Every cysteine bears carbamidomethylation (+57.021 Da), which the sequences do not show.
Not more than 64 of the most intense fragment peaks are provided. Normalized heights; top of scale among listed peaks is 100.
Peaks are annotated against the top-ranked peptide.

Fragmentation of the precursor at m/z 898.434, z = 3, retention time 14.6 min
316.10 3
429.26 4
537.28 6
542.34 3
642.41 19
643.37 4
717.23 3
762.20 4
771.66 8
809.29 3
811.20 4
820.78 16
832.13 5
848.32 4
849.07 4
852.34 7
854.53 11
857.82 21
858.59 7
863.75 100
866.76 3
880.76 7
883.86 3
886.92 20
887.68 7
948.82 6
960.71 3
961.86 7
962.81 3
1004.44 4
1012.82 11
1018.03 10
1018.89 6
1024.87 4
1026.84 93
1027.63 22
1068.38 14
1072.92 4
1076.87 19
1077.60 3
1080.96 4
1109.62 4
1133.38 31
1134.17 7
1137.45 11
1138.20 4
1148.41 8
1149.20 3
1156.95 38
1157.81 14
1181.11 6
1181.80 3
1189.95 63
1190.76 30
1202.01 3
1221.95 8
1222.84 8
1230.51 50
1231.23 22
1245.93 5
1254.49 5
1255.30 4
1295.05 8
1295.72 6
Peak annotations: 642.41 = y5, 643.37 = y5 M+1, 820.78 = b20³⁺, 857.82 = b21-H2O³⁺, 863.75 = b21³⁺, 880.76 = b7-NH3, 948.82 = y16²⁺, 1012.82 = b8 or y17²⁺, 1026.84 = b17²⁺, 1076.87 = y18²⁺, 1133.38 = y19²⁺, 1156.95 = b19²⁺, 1189.95 = y20²⁺, 1230.51 = b20²⁺, 1254.49 = y21²⁺, 1295.05 = b21²⁺
Candidate: WELLQQVDTSTRTHNLEPYFES (confidence 99%)
Modifications: none; Theoretical neutral mass: 2692.2769 Da; Cleavages seen: 9 of 21; From protein: Keratin, type II cytoskeletal 1 (KRT1, P04264); Protein positions: 212-233; Taxon: Homo sapiens; Specificity: one end was not made by the enzyme; Order not shown by the fragments: V7-E17, P18-Y19

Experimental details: This sample is of Chlamydomonas reinhardtii origin. Conditions of this sample: material: cells; extract: anti-FLAG co-immunoprecipitate, gel band, in-gel trypsin digest. The digest was prepared with trypsin. The peptide ions were fragmented by CID; the mass spectrometer was LTQ Orbitrap. Fragment tolerance: 0.5 m/z.